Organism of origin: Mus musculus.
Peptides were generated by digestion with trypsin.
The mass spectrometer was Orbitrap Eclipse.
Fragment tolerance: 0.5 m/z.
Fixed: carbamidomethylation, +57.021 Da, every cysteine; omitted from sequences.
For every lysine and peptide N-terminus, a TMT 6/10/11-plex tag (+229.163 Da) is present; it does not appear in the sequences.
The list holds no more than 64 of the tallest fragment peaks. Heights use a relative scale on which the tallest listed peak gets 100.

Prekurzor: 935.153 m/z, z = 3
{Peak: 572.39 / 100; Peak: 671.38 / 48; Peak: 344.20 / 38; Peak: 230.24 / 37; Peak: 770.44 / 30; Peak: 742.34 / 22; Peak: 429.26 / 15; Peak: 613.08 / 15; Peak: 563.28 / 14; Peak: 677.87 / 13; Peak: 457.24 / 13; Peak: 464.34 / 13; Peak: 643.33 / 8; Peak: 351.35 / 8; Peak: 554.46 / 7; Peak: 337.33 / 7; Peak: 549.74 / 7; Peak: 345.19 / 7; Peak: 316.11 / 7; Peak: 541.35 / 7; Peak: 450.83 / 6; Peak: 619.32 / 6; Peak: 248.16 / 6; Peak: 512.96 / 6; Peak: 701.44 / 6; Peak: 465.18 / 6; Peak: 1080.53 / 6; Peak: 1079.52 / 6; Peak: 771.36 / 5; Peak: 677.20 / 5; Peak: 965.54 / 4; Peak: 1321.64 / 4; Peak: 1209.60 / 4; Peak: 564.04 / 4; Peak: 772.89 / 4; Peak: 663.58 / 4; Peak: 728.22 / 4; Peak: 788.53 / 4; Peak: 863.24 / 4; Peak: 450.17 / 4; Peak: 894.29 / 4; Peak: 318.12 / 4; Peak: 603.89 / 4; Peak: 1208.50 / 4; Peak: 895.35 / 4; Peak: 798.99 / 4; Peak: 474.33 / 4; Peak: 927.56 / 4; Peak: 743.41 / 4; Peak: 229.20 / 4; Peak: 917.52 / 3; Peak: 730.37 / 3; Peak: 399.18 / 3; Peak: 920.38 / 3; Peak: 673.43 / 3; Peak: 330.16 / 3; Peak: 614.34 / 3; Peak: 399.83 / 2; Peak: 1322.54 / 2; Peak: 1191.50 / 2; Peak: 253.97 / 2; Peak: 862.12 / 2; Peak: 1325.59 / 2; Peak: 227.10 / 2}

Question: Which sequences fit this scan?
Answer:
1. NKPEPTVEEIENAFQGNLCR - almost certain

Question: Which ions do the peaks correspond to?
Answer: [(316.11, "a1"), (318.12, "y2-17"), (344.20, "b1"), (351.35, "b2^2"), (399.83, "b3^2"), (464.34, "b4^2"), (563.28, "b6^2"), (613.08, "b7^2"), (619.32, "y5"), (673.43, "a2"), (677.87, "b8^2"), (701.44, "b2"), (730.37, "y6-17"), (742.34, "b9^2"), (770.44, "a3"), (863.24, "b11^2"), (894.29, "y7"), (927.56, "b4"), (965.54, "y8"), (1079.52, "y9"), (1208.50, "y10"), (1321.64, "y11"), (1322.54, "y11 isotope")]

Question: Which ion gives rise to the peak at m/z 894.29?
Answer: The peak at m/z 894.29 is the ion y7, which here means the last 7 residues (FQGNLCR), charge 1+.

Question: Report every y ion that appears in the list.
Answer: y5, y7, y8, y9, y10 and y11.

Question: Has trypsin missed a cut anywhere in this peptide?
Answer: Missed sites: 0.

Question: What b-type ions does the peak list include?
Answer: b1, b2, b3, b4, b6, b7, b8, b9 and b11.